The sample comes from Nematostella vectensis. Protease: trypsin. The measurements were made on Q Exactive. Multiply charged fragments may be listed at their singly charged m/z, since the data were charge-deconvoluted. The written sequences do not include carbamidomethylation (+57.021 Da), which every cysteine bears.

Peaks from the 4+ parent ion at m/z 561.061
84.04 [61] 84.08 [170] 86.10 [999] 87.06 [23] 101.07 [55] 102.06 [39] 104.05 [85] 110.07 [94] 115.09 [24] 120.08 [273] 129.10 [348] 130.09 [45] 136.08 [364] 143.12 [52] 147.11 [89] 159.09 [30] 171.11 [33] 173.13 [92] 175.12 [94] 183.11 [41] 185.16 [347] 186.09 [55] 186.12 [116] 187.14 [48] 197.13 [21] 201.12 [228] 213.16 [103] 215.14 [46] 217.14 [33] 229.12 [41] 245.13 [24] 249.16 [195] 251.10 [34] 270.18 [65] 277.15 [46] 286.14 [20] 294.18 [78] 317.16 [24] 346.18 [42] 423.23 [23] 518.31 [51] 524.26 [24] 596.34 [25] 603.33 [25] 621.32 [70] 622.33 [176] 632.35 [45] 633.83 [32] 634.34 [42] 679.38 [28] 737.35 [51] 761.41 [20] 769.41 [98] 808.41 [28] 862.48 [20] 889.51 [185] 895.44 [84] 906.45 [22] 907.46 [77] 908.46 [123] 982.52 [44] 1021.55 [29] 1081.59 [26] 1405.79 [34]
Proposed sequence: KPSISTFTLGQVNVHNPFVR [high, 95%]
Modified residues: none | Backbone bonds with an ion: 10 of 19 | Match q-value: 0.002 | Source protein: Vitellogenin (NEMVEDRAFT_v1g205229, A7S177) | Position in protein: 959-978 | Neutral mass: 2240.215 Da | Peptide ends: one end was not made by the enzyme | Stretches of unproven order: K1-I4, S5-F7, G10-Q11, N13-V14, P17-V19
Fragment annotation: Imm-Q-NH3 = 84.04; Imm-K-NH3 = 84.08; Imm-L/I = 86.10; Imm-N = 87.06; Imm-Q = 101.07; Imm-H = 110.07; Imm-F = 120.08; y1 = 175.12; b8-NH3²⁺ = 423.23; y4 = 518.31; b6-H2O = 596.34; y5 = 632.35; y11²⁺ = 633.83; b7 = 761.41; y6 = 769.41; b8 = 862.48; y16²⁺ = 908.46; y8 = 982.52; y9 = 1081.59